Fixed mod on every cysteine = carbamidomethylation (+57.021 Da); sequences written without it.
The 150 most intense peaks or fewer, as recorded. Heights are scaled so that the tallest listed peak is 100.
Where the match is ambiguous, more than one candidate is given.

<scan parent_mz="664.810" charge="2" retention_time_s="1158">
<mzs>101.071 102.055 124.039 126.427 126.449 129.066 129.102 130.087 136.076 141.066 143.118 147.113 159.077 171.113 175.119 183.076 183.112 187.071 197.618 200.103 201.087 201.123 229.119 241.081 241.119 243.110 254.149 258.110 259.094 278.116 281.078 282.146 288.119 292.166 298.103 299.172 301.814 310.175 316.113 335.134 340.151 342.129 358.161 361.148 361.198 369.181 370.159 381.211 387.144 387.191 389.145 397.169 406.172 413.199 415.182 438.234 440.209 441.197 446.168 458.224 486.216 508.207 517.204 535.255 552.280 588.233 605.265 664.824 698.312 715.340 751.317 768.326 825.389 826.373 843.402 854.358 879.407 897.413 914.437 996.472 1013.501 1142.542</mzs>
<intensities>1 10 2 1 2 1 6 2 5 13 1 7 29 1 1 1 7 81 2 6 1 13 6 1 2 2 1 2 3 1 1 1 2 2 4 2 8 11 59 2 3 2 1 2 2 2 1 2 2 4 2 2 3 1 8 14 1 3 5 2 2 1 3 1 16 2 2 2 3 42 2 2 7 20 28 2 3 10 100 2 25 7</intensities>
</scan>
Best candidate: GEEVAQYNGAYK (0.99)
Elemental formula: C58H85N15O21
Bonds covered: 10 of 11
Protein: Pyruvate dehydrogenase E1 component subunit beta (SMACR_01215, A0A8S8ZN94)
Peptide ends: one end was not made by the enzyme
Residues whose order the peaks leave open: G1-E2
Peak labels: 147.113 (y1), 310.175 (y2), 381.211 (y3), 438.234 (y4), 552.280 (y5), 715.340 (y6), 843.402 (y7), 914.437 (y8), 1013.501 (y9), 1142.542 (y10), 187.071 (b2), 316.113 (b3), 415.182 (b4), 486.216 (b5), 129.102 (y1-H2O), 130.087 (y1-NH3), 292.166 (y2-H2O), 535.255 (y5-NH3), 698.312 (y6-NH3), 826.373 (y7-NH3), 897.413 (y8-NH3), 996.472 (y9-NH3), 298.103 (b3-H2O), 397.169 (b4-H2O), 159.077 (a2), 288.119 (a3), 458.224 (a5), 129.066 (int GA), 143.118 (int VA-CO), 171.113 (int VA), 200.103 (int AQ), 201.123 (int EV-CO), 229.119 (int EV), 241.081 (int EE-H2O), 243.110 (int NGA), 259.094 (int EE), 278.116 (int YN), 299.172 (int VAQ), 335.134 (int YNG), 340.151 (int EEV-H2O), 358.161 (int EEV), 406.172 (int QYN), 101.071 (immonium Q), 102.055 (immonium E), 136.076 (immonium Y)

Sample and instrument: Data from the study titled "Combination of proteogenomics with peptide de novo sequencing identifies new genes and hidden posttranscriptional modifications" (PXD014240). The biological source of the sample is Sordaria macrospora. Conditions of this sample: strain: R19027 (wild type); genotype: wild type; genome: PRJNA391581; material: mycelium; time: 7 days; medium: BMM liquid medium; method: trypsin digestion, pH 8. Enzyme used for proteolysis: trypsin.